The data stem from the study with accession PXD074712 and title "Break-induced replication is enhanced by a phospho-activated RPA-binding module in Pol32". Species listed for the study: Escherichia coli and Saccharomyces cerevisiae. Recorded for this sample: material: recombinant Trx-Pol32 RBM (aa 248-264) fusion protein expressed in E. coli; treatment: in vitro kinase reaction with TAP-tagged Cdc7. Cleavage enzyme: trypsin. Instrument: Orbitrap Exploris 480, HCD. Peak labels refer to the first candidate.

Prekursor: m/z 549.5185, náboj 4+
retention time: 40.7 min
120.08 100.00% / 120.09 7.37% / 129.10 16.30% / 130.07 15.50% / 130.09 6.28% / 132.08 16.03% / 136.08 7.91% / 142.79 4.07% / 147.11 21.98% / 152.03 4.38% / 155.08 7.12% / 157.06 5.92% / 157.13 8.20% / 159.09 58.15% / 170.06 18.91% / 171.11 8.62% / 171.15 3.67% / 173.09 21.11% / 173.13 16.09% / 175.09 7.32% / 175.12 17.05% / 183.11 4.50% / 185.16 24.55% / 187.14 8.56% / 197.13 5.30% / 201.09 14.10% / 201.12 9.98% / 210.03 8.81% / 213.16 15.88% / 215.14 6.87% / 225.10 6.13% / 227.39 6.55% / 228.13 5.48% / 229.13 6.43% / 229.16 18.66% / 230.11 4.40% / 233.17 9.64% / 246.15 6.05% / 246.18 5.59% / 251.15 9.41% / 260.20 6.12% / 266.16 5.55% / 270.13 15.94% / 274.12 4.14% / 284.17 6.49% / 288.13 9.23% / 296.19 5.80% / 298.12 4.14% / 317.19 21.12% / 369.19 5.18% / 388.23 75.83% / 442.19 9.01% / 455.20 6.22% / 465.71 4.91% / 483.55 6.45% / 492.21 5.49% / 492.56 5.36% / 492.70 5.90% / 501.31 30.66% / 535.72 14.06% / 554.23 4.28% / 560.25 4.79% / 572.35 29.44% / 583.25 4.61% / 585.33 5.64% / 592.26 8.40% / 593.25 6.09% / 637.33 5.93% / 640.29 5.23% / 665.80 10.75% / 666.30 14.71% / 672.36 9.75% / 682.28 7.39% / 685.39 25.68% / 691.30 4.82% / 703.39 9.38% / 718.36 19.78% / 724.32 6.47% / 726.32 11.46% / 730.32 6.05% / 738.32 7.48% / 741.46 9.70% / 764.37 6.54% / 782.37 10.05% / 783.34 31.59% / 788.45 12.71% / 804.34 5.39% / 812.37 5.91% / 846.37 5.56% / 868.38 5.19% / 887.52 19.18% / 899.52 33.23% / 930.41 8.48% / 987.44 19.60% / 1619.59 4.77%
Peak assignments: 159.09 W immonium, 175.12 y1, 229.13 y2-NH3, 246.15 y2, 274.12 b2, 317.19 y3, 369.19 b3-H2O, 388.23 y4, 501.31 y5, 572.35 y6, 703.39 y7, 738.32 b13-NH3++
Top hit: WSLVGEHNM(ox)HN(deam)GLMAIAAAR, probability 75% or WSLVGEHN(deam)M(ox)HNGLMAIAAAR, probability 15%
Taxon: Escherichia coli